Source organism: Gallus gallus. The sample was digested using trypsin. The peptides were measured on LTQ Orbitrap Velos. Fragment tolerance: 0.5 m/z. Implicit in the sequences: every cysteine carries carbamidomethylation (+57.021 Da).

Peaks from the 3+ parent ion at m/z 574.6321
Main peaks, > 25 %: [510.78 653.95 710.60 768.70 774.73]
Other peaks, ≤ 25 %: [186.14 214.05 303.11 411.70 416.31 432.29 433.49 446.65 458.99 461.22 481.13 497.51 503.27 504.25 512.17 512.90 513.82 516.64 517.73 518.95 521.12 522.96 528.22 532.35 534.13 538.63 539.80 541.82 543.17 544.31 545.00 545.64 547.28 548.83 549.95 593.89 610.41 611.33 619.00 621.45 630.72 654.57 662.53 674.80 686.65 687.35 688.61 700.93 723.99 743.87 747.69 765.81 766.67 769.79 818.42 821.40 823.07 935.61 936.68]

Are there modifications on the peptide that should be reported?
Negative.

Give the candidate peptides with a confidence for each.
SSQLSNAIVDKFEQR
P(correct): 0.99

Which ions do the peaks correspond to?
m/z 416.31: b4
m/z 432.29: y3
m/z 461.22: y7²⁺
m/z 503.27: b5
m/z 510.78: y13-H2O³⁺
m/z 516.64: y13³⁺
m/z 545.64: y14³⁺
m/z 610.41: y10²⁺
m/z 653.95: y11²⁺
m/z 710.60: y12²⁺ or b13²⁺
m/z 774.73: y13²⁺ or b14²⁺

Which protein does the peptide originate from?
Complement C8 gamma chain (C8G, A0A8V1A8R6), residues 189 to 203.